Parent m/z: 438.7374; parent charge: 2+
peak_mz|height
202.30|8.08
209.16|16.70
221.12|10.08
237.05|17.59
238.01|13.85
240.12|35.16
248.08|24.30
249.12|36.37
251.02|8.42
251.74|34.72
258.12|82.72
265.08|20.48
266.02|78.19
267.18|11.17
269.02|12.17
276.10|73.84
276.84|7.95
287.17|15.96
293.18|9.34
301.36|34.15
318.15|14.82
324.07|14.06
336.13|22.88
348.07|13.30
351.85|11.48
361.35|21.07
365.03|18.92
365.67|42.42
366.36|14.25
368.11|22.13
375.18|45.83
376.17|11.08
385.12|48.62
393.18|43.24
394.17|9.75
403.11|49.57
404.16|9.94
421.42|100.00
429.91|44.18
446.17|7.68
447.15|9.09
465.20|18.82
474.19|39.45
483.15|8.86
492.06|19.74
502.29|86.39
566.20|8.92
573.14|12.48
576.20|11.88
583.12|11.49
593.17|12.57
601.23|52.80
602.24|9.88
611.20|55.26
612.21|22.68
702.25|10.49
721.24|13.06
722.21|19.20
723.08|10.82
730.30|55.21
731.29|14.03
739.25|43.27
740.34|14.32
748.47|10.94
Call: HQHVVEK, secure, 99%
Modified residues: none; Molecular formula: C38H61N13O11; Monoisotopic mass: 875.4613 Da; Precursor mass error: -1.3 ppm; Bond coverage: 6 of 6; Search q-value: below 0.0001; From protein: Uncharacterized protein YkkA (ykkA, P49854); Protein's organism: Bacillus subtilis
Peak identities:
mz,ion
276.10,y2
375.18,y3
474.19,y4
611.20,y5
739.25,y6
266.02,b2
403.11,b3
502.29,b4
251.74,b4++
601.23,b5
730.30,b6
248.08,b2-H2O
385.12,b3-H2O
429.91,precursor-H2O++
376.17,y3 M+1
404.16,b3 M+1
602.24,b5 M+1
612.21,y5 M+1
731.29,b6 M+1
740.34,y6 M+1

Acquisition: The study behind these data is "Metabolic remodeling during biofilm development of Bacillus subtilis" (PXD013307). The sample derives from Bacillus subtilis subsp. subtilis NCIB 3610 = ATCC 6051 = DSM 10. Experimental condition: strain: NCIB 3610; material: pellicle biofilm cells; time: 28 h. The protease used was trypsin. Ion dissociation was performed by HCD. Fragment m/z values are accurate only to about 0.5.